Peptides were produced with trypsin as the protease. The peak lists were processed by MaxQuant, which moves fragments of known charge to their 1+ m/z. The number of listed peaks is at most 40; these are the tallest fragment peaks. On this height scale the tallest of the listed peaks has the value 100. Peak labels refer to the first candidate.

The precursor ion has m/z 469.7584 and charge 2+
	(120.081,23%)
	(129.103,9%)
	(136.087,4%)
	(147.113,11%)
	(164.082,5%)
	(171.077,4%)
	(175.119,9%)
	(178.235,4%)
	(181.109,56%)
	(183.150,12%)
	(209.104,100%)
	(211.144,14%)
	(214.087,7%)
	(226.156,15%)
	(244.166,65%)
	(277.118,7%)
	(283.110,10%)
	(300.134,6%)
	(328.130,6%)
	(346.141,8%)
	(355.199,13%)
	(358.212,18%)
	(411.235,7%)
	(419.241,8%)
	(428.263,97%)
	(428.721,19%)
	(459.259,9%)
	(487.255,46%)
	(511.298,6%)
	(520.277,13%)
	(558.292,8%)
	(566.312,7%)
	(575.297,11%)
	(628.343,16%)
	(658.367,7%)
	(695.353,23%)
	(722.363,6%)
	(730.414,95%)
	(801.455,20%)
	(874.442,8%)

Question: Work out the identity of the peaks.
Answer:
ion	m/z
y(1)	147.113
y(2)	244.166
y(4)	520.277
y(6)	730.414
y(7)	801.455
b(2)	209.104
b(4)	419.241
b(5)	566.312
b(6)	695.353
y(1)-H2O	129.103
y(2)-H2O	226.156
y(3)-H2O	355.199
a(2)	181.109
int PI-CO	183.150
int PI	211.144
int FE	277.118
int PIF	358.212
int PIFE	487.255
immonium F	120.081

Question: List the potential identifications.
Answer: HAPIFEPK (99%)